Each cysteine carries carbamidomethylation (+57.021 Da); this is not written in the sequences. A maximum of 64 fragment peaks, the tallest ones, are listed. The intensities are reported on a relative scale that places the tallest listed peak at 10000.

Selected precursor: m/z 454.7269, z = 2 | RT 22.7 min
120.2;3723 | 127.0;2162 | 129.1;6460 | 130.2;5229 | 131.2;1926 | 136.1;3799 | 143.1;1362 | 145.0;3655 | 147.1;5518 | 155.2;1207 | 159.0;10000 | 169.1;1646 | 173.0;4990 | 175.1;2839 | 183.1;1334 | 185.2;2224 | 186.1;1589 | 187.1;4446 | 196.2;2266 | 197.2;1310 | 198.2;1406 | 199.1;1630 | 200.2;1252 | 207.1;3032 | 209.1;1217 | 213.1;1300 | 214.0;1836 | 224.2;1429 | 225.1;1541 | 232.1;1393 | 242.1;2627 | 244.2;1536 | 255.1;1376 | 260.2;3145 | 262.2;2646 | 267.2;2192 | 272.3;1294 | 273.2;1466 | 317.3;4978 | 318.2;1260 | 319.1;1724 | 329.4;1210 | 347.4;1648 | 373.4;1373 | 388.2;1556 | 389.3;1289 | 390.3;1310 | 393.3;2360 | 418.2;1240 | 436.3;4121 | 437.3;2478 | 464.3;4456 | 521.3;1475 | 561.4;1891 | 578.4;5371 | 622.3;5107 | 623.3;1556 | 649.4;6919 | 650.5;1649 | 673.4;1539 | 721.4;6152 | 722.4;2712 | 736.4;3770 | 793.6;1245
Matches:
#1 DGSANFGLK, very strong, 99%
Modifications: none; Chemical formula: C39H61N11O14; Calculated monoisotopic mass: 907.4399 Da; Mass error: -0.8 ppm; Intensity explained: 37%; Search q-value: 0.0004; Source protein: Flagellar L-ring protein (flgH, P57425); Position in protein: 101-109; Measured neutral mass: 907.439 Da
Matched peaks: 147.1 [y1], 260.2 [y2], 317.3 [y3], 464.3 [y4], 578.4 [y5], 649.4 [y6], 736.4 [y7], 793.6 [y8], 173.0 [b2], 129.1 [y1-H2O], 561.4 [y5-NH3], 155.2 [b2-H2O], 242.1 [b3-H2O], 145.0 [a2], 232.1 [a3], 120.2 [imm. F], 650.5 [y6 isotope]

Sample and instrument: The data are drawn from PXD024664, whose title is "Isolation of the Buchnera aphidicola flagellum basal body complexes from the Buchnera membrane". Derived from Buchnera aphidicola str. APS (Acyrthosiphon pisum). The enzyme used for digestion was trypsin. The instrument was Orbitrap Fusion. The fragment scans are low resolution (about ±0.5 m/z).